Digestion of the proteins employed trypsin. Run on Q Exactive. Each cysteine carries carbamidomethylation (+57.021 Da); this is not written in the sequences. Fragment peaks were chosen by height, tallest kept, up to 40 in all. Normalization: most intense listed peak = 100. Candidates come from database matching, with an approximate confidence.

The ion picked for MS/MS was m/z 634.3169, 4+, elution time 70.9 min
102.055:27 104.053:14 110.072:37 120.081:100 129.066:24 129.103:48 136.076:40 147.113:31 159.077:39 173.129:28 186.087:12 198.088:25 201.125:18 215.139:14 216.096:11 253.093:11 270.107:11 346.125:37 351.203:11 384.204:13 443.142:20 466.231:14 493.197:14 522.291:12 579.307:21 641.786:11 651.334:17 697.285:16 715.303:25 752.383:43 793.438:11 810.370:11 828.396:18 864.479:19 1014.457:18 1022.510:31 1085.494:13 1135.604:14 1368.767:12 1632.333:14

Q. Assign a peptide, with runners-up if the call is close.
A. FVHDESLADANTVIGNVTEDFIK, firm

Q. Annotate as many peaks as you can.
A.
- 102.055: Imm-E
- 110.072: Imm-H
- 120.081: Imm-F
- 129.103: y1-H2O+
- 147.113: y1+
- 173.129: SL-CO internal
- 186.087: AN internal
- 198.088: NT-H2O internal
- 201.125: SL internal
- 216.096: NT internal
- 253.093: HD internal
- 346.125: TED internal
- 384.204: b3+
- 493.197: TEDF internal
- 522.291: y4+
- 641.786: b12-H2O++
- 651.334: y5+
- 697.285: b6-H2O+
- 715.303: b6+
- 752.383: y6+
- 810.370: b7-H2O+
- 828.396: b7+
- 1014.457: b9+
- 1022.510: y9+
- 1085.494: b10+
- 1135.604: y10+

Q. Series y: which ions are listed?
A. y1, y4, y5, y6, y9 and y10.

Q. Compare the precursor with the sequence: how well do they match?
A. With a calculated m/z of 634.3157, the error comes to +1.9 ppm.

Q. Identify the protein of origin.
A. 5'-nucleotidase, C-terminal domain protein (Modular protein) (FUT82_02800, A0A0B7GW18, Treponema phagedenis), residues 352 to 374.